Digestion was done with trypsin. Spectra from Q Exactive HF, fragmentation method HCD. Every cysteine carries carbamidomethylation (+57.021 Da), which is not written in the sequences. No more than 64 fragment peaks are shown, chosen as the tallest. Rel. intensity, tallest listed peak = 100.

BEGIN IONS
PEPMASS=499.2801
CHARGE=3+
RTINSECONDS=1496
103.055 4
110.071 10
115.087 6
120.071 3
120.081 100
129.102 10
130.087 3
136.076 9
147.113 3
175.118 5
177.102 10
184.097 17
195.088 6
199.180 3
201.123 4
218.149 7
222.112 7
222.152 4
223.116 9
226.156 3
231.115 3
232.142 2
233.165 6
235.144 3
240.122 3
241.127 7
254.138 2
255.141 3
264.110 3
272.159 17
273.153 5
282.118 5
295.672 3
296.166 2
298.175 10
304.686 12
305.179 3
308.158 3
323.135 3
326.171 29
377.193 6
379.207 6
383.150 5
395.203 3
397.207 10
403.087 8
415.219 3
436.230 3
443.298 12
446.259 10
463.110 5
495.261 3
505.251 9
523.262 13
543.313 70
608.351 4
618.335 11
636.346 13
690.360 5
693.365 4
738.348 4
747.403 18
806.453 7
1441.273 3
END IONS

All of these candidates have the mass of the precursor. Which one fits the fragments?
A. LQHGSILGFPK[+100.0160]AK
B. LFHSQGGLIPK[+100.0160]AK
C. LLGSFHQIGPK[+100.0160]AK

It's A: LQHGSILGFPK[+100.0160]AK.

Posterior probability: 0.99
Peaks accounted for:
ion	m/z
y1	147.113
y2	218.149
y3	446.259
y4	543.313
y4^2	272.159
y6	747.403
b3	379.207
b4	436.230
b5	523.262
b6	636.346
b8	806.453
y1-H2O	129.102
y1-NH3	130.087
y2-NH3	201.123
b5-H2O	505.251
b6-H2O	618.335
a6	608.351
int(HG)	195.088
int(HGS-H2O)	264.110
int(HGS)	282.118
int(PK[+100.0160]-CO)	298.175
int(PK[+100.0160])	326.171
int(HGSI)	395.203
int(PK[+100.0160]A)	397.207
imm. H	110.071
imm. F	120.081